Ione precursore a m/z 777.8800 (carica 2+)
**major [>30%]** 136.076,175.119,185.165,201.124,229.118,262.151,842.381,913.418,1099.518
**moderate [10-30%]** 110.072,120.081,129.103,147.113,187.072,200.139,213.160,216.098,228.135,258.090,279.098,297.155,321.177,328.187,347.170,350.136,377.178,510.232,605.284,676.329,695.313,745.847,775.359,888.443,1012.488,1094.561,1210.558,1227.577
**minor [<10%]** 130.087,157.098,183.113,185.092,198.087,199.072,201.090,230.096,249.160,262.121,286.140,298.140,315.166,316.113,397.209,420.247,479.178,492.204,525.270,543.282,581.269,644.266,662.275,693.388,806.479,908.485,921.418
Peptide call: DLVQSVAFNAYGDR
Reliability: 0.99
Elemental formula: C68H103N19O23
Monoisotopic mass: 1553.7474 Da
Precursor error: -1.3 ppm
Intensity explained: 60%
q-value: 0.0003
Measured neutral mass: 1553.745 Da
Explained peaks: immonium F (120.081), immonium Y (136.076), y1 (175.119), int LV-CO (185.165), int QS-H2O (198.087), int VQ-CO (200.139), a2 (201.124), int LV (213.160), int QS (216.098), int VQ (228.135), b2 (229.118), int FN (262.121), int VQS-H2O (297.155), int VQS (315.166), b3 (328.187), y3 (347.170), y4 (510.232), b5-H2O (525.270), b5 (543.282), y5 (581.269), y11-H2O²⁺ (605.284), y6 (695.313), y7 (842.381), y8 (913.418), y9 (1012.488), y10 (1099.518), y11-NH3 (1210.558), y11 (1227.577)

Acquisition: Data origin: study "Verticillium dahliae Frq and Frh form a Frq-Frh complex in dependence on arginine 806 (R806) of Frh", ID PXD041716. This sample is of Verticillium dahliae JR2 origin. Mycelia grown 2 days in simulated xylem medium in light; GFP-trap pull-down; chloroform-methanol extraction; trypsin digestion with RapiGest; StageTip cleanup; LC-MS/MS on Q Exactive HF (HCD); MaxQuant/Perseus label-free analysis. Sample conditions: strain: JR2; material: mycelium; medium: simulated xylem medium (liquid); time: 2 days. Protease for the digest: trypsin. Tandem mass spectra were obtained on Q Exactive HF by means of HCD fragmentation.